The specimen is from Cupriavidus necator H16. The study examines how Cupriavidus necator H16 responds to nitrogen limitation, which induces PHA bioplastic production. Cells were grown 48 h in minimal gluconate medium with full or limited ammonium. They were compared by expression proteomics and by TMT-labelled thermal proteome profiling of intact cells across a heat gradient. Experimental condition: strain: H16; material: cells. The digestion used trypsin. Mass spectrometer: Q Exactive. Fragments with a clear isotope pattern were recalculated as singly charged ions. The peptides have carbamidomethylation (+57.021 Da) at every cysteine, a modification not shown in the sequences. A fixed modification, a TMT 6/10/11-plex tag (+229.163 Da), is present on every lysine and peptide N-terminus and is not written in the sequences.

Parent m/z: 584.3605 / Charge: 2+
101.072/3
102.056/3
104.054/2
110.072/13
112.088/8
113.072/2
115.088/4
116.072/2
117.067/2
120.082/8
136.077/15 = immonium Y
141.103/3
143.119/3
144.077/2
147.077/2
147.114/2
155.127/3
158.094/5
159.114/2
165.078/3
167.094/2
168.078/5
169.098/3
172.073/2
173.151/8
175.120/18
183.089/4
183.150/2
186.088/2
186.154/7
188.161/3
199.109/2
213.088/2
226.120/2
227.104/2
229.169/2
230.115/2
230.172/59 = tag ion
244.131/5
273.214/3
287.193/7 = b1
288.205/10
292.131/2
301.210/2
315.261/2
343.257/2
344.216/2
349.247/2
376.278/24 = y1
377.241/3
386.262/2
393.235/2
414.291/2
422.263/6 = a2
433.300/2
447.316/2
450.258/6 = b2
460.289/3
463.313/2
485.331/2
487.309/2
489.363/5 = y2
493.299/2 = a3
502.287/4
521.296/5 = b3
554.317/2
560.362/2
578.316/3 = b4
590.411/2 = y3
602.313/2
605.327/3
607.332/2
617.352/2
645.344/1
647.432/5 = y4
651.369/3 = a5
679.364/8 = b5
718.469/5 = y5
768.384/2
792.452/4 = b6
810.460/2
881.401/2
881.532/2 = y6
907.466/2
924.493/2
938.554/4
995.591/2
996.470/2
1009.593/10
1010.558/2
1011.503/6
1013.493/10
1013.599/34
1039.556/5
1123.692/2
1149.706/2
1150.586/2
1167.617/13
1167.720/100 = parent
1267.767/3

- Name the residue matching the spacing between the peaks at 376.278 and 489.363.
  The observed gap, 113.085, agrees with the residue mass of leucine or isoleucine (L/I), 113.084.

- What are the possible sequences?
  #1 GYAGTIK [98%]

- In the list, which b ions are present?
  b1, b2, b3, b4, b5 and b6.

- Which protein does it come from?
  Large ribosomal subunit protein uL3 (rplC, Q0K619), residues 120 to 126.